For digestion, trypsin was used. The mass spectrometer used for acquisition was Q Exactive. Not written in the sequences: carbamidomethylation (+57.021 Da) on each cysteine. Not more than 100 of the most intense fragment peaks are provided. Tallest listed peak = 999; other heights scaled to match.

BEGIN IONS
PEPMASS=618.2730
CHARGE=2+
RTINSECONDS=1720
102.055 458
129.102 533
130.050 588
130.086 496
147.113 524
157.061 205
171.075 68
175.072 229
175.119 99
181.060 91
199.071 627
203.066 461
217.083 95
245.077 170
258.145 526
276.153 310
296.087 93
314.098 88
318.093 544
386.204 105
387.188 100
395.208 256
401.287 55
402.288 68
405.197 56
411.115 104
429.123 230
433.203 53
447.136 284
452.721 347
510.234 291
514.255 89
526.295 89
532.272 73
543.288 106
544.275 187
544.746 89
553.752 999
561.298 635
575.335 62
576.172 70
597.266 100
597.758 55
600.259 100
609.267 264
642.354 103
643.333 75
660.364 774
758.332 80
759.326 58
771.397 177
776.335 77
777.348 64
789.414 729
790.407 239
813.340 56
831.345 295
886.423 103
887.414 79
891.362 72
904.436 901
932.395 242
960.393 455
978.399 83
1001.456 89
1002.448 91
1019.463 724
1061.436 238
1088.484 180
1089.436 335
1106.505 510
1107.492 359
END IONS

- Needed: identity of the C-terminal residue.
  Lysine, i.e. K.

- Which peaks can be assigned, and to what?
  m/z 102.055: a1
m/z 129.102: y1-H2O
m/z 130.050: b1
m/z 130.086: y1-NH3
m/z 147.113: y1
m/z 175.072: internal SD-CO
m/z 199.071: b2-H2O
m/z 203.066: internal SD
m/z 217.083: b2
m/z 245.077: internal DE
m/z 258.145: y2-H2O
m/z 276.153: y2
m/z 314.098: b3-H2O
m/z 318.093: internal SDD
m/z 386.204: y6-H2O^2+
m/z 387.188: y3-H2O
m/z 395.208: y6^2+
m/z 405.197: y3
m/z 429.123: b4-H2O
m/z 447.136: b4
m/z 452.721: y7^2+
m/z 510.234: y8^2+
m/z 543.288: y4-H2O
m/z 544.275: y4-NH3
m/z 544.746: y9-H2O^2+
m/z 553.752: y9^2+
m/z 561.298: y4
m/z 576.172: b5
m/z 609.267: precursor-H2O^2+
m/z 642.354: y5-H2O
m/z 643.333: y5-NH3
m/z 660.364: y5
m/z 771.397: y6-H2O
m/z 789.414: y6
m/z 813.340: b7-H2O
m/z 831.345: b7
m/z 886.423: y7-H2O
m/z 887.414: y7-NH3
m/z 904.436: y7
m/z 932.395: a8
m/z 960.393: b8
m/z 1001.456: y8-H2O
m/z 1002.448: y8-NH3
m/z 1019.463: y8
m/z 1061.436: a9
m/z 1088.484: y9-H2O
m/z 1089.436: b9
m/z 1106.505: y9

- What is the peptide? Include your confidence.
    [+42.0106]-SSDDEVREEK [0.99]

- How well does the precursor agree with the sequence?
  Since the calculated m/z is 618.2729, the error works out to +0.1 ppm.

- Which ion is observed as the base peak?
  You are looking at y9^2+ at m/z 553.752, which corresponds to the last 9 residues (SDDEVREEK), charge 2+.

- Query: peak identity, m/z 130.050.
  The identity of the m/z 130.050 peak is b1: the first residue (S), charge 1+.